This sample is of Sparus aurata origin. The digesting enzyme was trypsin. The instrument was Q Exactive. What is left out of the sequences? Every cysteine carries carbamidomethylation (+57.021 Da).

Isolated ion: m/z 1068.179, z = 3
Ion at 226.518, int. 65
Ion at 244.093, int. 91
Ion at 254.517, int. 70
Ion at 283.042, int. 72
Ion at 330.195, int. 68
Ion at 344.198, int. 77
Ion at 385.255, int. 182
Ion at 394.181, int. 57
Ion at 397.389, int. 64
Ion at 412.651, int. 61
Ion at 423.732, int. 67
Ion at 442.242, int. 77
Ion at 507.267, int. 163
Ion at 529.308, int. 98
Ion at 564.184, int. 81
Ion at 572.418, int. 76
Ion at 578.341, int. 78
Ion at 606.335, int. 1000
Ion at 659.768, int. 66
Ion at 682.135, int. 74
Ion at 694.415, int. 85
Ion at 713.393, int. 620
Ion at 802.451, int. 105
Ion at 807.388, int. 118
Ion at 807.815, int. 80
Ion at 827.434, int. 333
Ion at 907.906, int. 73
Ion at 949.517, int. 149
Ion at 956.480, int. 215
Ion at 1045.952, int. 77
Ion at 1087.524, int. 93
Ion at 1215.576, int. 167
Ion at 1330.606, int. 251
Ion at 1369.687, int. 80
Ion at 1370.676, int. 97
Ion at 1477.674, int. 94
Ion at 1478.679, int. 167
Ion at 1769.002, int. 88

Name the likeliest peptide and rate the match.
{"HGAQLVPVFSFGENELFDQMENPSGSPLR": "almost certain"}

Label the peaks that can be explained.
EN internal 244.093
PVF internal 344.198
y3 385.255
b4 394.181
b5 507.267
y5 529.308
a6 578.341
b6 606.335
y7 713.393
b8 802.451
y8 827.434
b9 949.517
y9 956.480
y10 1087.524
y11 1215.576
y12 1330.606
b13 1369.687
y13 1477.674
y13 M+1 1478.679

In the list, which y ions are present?
y3, y5, y7, y8, y9, y10, y11, y12 and y13.

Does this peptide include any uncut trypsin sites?
No missed sites.